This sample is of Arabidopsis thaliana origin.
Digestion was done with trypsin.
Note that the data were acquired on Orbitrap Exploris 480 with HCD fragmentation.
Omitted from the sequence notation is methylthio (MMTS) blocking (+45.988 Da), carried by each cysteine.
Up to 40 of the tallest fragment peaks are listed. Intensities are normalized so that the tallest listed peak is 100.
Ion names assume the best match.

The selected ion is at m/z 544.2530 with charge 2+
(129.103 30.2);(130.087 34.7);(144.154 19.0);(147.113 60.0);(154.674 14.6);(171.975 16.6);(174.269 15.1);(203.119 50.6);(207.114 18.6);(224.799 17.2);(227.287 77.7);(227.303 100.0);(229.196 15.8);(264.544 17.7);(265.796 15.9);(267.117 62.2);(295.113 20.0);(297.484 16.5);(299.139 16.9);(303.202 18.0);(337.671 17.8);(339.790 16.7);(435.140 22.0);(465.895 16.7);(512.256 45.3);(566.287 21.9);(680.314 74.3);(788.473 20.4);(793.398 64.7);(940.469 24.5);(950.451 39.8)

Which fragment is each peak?
129.103 y1-H2O; 130.087 y1-NH3; 147.113 y1; 267.117 a2; 295.113 b2; 303.202 y3; 435.140 DLCG internal; 512.256 precursor-CH4SO++; 680.314 y6; 793.398 y7; 940.469 y8

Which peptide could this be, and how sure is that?
- M(+15.99)FLDLCGVK (0.99)

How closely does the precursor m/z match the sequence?
Since the calculated m/z is 544.2529, the error works out to +0.2 ppm.

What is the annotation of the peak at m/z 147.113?
The peak at m/z 147.113 belongs to y1, i.e. the last residue (K), charge 1+.

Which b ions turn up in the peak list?
b2.

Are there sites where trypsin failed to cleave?
None were missed.